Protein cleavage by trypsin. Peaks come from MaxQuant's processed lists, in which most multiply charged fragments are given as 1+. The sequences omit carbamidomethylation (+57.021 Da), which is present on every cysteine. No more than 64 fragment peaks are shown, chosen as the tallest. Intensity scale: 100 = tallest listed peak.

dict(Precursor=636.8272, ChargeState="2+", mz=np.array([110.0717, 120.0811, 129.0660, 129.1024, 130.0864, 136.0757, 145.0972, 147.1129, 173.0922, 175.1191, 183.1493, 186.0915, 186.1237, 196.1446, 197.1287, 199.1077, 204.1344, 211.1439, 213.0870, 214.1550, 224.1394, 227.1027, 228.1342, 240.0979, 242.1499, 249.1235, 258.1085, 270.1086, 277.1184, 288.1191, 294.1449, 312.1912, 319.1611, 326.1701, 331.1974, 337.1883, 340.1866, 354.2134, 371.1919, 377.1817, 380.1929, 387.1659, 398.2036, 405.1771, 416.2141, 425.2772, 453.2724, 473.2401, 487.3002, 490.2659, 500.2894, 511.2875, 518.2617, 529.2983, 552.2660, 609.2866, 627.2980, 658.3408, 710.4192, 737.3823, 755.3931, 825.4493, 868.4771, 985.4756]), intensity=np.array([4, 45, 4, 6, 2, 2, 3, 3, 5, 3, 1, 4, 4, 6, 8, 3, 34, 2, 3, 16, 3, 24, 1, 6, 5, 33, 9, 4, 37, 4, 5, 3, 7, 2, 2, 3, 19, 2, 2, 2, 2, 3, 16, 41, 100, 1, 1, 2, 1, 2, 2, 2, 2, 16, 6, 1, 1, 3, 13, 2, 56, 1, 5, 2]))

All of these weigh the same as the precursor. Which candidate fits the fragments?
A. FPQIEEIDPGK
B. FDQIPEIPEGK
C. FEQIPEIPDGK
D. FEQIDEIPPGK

(C)

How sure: 0.99
Marked peaks:
y1: 147.11
y2: 204.13
y3: 319.16
y4: 416.21
y5: 529.30
y6: 658.34
y7: 755.39
y8: 868.48
b2: 277.12
b3: 405.18
b4: 518.26
y1-H2O: 129.10
y1-NH3: 130.09
y2-H2O: 186.12
y4-H2O: 398.20
y5-H2O: 511.29
y7-H2O: 737.38
b3-H2O: 387.17
a2: 249.12
a3: 377.18
a4: 490.27
internal IP-CO: 183.15
internal PE-CO: 199.11
internal IP: 211.14
internal PD: 213.09
internal QI-CO: 214.16
internal PE: 227.10
internal EQ-H2O: 240.10
internal QI: 242.15
internal EQ: 258.11
internal PDG: 270.11
internal IPD: 326.17
internal IPE: 340.19
internal EQI: 371.19
internal IPEI: 453.27
internal PEIPD: 552.27
internal PEIPDG: 609.29
immonium F: 120.08